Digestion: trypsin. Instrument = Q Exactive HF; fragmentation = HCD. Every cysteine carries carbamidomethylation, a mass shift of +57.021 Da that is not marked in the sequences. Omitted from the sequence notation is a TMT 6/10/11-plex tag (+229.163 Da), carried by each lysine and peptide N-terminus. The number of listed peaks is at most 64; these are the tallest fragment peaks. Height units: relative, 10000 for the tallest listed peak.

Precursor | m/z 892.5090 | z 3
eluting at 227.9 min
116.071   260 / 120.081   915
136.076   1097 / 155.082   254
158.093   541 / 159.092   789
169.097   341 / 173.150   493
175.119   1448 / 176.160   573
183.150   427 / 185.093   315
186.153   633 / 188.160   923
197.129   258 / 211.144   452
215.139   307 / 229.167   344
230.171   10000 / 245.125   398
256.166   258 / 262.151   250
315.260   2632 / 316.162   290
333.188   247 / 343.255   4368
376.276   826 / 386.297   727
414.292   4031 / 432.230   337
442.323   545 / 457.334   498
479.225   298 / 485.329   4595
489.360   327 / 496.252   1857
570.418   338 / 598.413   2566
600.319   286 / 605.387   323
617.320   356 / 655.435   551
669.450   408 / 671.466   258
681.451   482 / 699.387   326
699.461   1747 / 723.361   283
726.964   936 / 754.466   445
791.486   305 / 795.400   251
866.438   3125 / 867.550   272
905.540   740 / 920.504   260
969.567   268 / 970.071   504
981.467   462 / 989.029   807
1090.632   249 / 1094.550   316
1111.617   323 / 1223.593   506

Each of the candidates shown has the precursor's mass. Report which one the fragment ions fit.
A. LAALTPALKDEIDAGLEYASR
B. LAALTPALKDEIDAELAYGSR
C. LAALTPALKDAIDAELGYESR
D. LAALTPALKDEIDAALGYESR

Option A. Matches (b and y ions) = 22 for A, 18 for B, 12 for C and 18 for D.

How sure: very high
What each peak is:
mz,ion
175.119,y1
262.151,y2
333.188,y3
496.252,y4
795.400,y7
866.438,y8
981.467,y9
1094.550,y10
1223.593,y11
989.029,y16^2+
343.255,b1
414.292,b2
485.329,b3
598.413,b4
699.461,b5
867.550,b7
669.450,b9^2+
726.964,b10^2+
791.486,b11^2+
905.540,b13^2+
969.567,b15^2+
1090.632,b17^2+
158.093,y1-17
245.125,y2-17
316.162,y3-17
479.225,y4-17
681.451,b5-18
315.260,a1
386.297,a2
457.334,a3
570.418,a4
671.466,a5
169.097,PA internal
197.129,LT-18 internal
215.139,LT internal
256.166,AAL internal
754.466,PALKD internal
136.076,imm. Y
230.171,intact tag
970.071,b15^2+ isotope